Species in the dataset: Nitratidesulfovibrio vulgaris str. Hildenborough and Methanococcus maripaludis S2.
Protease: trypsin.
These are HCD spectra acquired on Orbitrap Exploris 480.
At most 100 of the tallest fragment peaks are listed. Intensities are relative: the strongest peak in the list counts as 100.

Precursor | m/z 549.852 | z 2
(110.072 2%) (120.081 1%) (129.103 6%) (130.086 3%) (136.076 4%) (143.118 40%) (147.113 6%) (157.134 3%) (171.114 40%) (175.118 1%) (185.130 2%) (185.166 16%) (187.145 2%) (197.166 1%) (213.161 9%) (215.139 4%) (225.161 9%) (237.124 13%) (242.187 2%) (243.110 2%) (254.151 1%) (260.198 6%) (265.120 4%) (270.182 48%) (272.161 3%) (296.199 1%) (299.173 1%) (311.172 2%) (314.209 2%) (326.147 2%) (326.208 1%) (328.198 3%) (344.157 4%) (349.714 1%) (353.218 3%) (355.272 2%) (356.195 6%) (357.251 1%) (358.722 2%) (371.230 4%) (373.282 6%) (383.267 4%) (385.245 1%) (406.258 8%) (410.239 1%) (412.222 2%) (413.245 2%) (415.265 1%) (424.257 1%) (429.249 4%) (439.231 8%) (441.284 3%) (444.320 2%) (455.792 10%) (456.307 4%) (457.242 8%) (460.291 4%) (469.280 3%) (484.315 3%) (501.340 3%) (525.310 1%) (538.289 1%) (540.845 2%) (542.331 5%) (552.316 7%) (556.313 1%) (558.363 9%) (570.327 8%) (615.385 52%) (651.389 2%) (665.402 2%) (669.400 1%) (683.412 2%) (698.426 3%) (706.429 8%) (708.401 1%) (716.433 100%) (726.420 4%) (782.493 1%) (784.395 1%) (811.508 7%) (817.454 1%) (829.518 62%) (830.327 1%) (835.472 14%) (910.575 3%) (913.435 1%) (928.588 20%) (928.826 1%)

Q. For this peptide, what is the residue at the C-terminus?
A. K = lysine.

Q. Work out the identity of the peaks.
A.
| m/z | ion |
|---|---|
| 147.113 | y1 |
| 260.198 | y2 |
| 373.282 | y3 |
| 444.320 | y4 |
| 501.340 | y5 |
| 558.363 | y6 |
| 615.385 | y7 |
| 716.433 | y8 |
| 358.722 | y8²⁺ |
| 829.518 | y9 |
| 415.265 | y9²⁺ |
| 928.588 | y10 |
| 171.114 | b2 |
| 270.182 | b3 |
| 383.267 | b4 |
| 484.315 | b5 |
| 726.420 | b9 |
| 129.103 | y1-H2O |
| 130.086 | y1-NH3 |
| 355.272 | y3-H2O |
| 698.426 | y8-H2O |
| 349.714 | y8-H2O²⁺ |
| 811.508 | y9-H2O |
| 406.258 | y9-H2O²⁺ |
| 910.575 | y10-H2O |
| 455.792 | y10-H2O²⁺ |
| 708.401 | b9-H2O |
| 143.118 | a2 |
| 242.187 | a3 |
| 540.845 | precursor-H2O²⁺ |
| 157.134 | int(AL-CO) |
| 185.130 | int(AL) |
| 185.166 | int(IV-CO) |
| 187.145 | int(LT-CO) |
| 213.161 | int(IV) |
| 215.139 | int(LT) |
| 243.110 | int(GGGA) |
| 254.151 | int(LTG-H2O) |
| 272.161 | int(LTG) |
| 296.199 | int(VLT-H2O) |
| 299.173 | int(GGAL) |
| 314.209 | int(VLT) |
| 371.230 | int(VLTG) |

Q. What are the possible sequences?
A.
1) GIVLTGGGALLK | 0.99

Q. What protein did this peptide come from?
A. Cell shape-determining protein MreB (mreB-1, Q72DZ0, Nitratidesulfovibrio vulgaris), residues 291 to 302.

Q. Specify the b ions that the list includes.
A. b2, b3, b4, b5 and b9.

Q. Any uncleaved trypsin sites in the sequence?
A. No missed sites.

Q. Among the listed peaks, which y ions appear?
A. y1, y2, y3, y4, y5, y6, y7, y8, y9 and y10.